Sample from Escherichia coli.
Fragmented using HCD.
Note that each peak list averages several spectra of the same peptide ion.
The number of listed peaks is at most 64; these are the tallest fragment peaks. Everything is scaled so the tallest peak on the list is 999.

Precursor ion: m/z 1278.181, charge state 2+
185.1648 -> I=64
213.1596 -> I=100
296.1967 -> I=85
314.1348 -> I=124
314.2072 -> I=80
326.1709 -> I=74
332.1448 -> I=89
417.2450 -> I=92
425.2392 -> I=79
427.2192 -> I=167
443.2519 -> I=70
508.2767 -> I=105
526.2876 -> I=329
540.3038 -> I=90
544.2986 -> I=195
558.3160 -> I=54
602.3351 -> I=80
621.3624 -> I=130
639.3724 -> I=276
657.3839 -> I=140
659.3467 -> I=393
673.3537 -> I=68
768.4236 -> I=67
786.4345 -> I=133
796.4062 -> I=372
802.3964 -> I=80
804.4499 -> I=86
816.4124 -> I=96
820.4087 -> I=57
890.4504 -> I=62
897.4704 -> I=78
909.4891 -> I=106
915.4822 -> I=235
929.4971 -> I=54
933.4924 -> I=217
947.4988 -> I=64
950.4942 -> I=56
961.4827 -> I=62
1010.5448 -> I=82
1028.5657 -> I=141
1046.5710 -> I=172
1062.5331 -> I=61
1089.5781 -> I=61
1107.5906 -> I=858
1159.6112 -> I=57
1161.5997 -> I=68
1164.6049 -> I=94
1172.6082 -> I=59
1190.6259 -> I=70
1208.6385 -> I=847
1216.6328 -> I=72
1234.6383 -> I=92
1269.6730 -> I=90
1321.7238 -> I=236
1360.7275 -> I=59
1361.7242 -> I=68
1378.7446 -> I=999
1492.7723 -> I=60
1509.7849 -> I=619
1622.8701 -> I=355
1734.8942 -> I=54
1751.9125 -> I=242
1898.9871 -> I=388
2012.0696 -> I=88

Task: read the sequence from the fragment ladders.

In neutral form, the 2+ precursor at m/z 1278.181 has a mass of 2554.347 Da.

Start at 19.018 (water plus a proton) and follow the y series from the C-terminus:
y ion 417.2450: +398.2272 = residues left unassigned
y ion 659.3467: +242.1017 = tentatively N + Q, order unknown
y ion 796.4062: +137.0595 = H
y ion 909.4891: +113.0829 = L/I
y ion 1010.5448: +101.0557 = T
y ion 1107.5906: +97.0458 = P
y ion 1208.6385: +101.0479 = T
y ion 1321.7238: +113.0853 = L/I
y ion 1378.7446: +57.0208 = G
y ion 1509.7849: +131.0403 = M
y ion 1622.8701: +113.0852 = L/I
y ion 1751.9125: +129.0424 = E
y ion 1898.9871: +147.0746 = F
y ion 2012.0696: +113.0825 = L/I
The gap from the last y ion to the whole peptide (MH+) is 543.29, which corresponds to residues left unassigned

b series from the N-terminal end, starting value H+ (1.007):
b2 213.1596: +212.1523 = tentatively L/I + V, order unknown
b3 314.2072: +101.0476 = T
b4 443.2519: +129.0447 = E
b5 544.2986: +101.0467 = T
b6 657.3839: +113.0853 = L/I
b7 804.4499: +147.0660 = F
b8 933.4924: +129.0425 = E
b9 1046.5710: +113.0786 = L/I
b11 1234.6383: +188.0673 = tentatively G + M, or S + T, order unknown

Result: <212.1523>TETLFELMGLTPTLH<242.1017><398.2272>, incomplete where a mass is shown. L stands for leucine or isoleucine, which have the same mass.

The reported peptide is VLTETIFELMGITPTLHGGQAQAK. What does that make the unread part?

212.1523 = VL (calculated 212.152)
242.1017 = GGQ (calculated 242.102)
398.2272 = AQAK (calculated 398.228)
Whole peptide: calculated 2554.347 Da, measured 2554.347.

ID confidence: 99%
Fragment annotation: a2 (185.1648), b2 (213.1596), b3-H2O (296.1967), internal TET-H2O (314.1348), b3 (314.2072), internal TET (332.1448), y4 (417.2450), b4-H2O (425.2392), b4 (443.2519), b5-H2O (526.2876), b5 (544.2986), b6-H2O (639.3724), b6 (657.3839), y7 (659.3467), b7-H2O (786.4345), y8 (796.4062), b7 (804.4499), y9 (909.4891), b8-H2O (915.4822), b8 (933.4924), y10 (1010.5448), b9-H2O (1028.5657), b9 (1046.5710), y11-H2O (1089.5781), y11 (1107.5906), b10-H2O (1159.6112), y12-H2O (1190.6259), y12 (1208.6385), b11-H2O (1216.6328), b11 (1234.6383), precursor-NH3^2+ (1269.6730), y13 (1321.7238), y14-H2O (1360.7275), y14-NH3 (1361.7242), y14 (1378.7446), y15 (1509.7849), y16 (1622.8701), y17-NH3 (1734.8942), y17 (1751.9125), y18 (1898.9871), y19 (2012.0696)